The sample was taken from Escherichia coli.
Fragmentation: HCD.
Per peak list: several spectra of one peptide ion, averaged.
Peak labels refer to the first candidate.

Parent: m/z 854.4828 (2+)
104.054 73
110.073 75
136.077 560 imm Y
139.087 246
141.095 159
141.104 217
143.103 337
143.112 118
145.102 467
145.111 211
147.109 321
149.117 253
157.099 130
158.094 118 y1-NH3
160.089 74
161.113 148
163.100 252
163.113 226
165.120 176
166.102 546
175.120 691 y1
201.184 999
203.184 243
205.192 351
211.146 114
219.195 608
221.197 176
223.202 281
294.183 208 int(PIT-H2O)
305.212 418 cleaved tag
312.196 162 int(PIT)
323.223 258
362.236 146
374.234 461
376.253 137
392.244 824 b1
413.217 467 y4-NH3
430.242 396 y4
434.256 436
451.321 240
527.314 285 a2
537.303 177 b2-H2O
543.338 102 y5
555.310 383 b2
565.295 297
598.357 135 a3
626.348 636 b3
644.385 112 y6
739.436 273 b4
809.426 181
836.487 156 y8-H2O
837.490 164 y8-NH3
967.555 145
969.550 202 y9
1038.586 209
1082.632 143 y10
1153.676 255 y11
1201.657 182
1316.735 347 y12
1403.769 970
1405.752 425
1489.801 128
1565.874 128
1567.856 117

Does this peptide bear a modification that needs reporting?
Yes - an iTRAQ 8-plex tag on the N-terminus.

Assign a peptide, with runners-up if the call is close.
1) [iTRAQ8plex]-SYAIDPITLPSAR, high, 99%

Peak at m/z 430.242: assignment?
That's y4 at m/z 430.242, in other words the last 4 residues (PSAR), charge 1+.

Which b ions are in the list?
b1, b2, b3 and b4.